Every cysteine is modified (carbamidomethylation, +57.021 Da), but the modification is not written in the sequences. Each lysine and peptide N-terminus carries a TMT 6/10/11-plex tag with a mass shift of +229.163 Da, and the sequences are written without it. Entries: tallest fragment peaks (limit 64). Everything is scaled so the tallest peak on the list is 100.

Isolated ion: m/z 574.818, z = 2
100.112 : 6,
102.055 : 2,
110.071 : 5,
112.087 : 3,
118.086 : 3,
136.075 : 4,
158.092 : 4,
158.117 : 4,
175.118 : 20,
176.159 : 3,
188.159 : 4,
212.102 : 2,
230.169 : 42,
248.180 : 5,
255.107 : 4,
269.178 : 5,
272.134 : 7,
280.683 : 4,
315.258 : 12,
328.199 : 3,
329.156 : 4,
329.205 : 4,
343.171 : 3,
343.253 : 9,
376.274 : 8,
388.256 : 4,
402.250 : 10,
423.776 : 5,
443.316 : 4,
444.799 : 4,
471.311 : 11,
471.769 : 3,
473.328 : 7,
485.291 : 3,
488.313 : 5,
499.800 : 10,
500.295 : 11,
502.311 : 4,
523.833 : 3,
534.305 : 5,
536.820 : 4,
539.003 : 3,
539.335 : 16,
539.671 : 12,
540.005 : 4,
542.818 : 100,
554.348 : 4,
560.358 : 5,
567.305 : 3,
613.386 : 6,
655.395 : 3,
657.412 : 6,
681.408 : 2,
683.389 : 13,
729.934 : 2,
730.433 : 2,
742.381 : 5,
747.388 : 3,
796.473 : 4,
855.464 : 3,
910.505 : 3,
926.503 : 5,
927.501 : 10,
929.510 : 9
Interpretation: IQM[Oxidation]ELNR
Confidence: high
Mods: oxidation on M3 | Explained intensity: 50% | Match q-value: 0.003 | Species: Mus musculus | Residues whose order the peaks leave open: M3-E4, L5-N6
Matched peaks:
175.12,y1
343.25,b1
471.31,b2
747.39,b4
158.09,y1-NH3
272.13,y2-NH3
742.38,y6-CH4SO
554.35,b3-CH4SO
683.39,b4-CH4SO
796.47,b5-CH4SO
315.26,a1
443.32,a2
542.82,parent-CH4SO^2
102.06,imm(E)
112.09,imm(R-NH3)
230.17,intact tag

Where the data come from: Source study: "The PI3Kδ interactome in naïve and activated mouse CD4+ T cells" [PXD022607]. The sample was obtained from Mus musculus. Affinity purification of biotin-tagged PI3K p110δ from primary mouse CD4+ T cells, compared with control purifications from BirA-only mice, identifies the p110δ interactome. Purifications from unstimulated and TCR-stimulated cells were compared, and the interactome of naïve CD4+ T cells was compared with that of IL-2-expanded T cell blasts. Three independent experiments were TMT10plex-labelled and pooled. Sample details: material: CD4+ T cell blasts; extract: streptavidin affinity purification; mixed: p110δ-AviTag vs control pull-down, unstimulated vs TCR-stimulated. The sample was digested using trypsin. Instrument: Q Exactive Plus (fragmentation by HCD).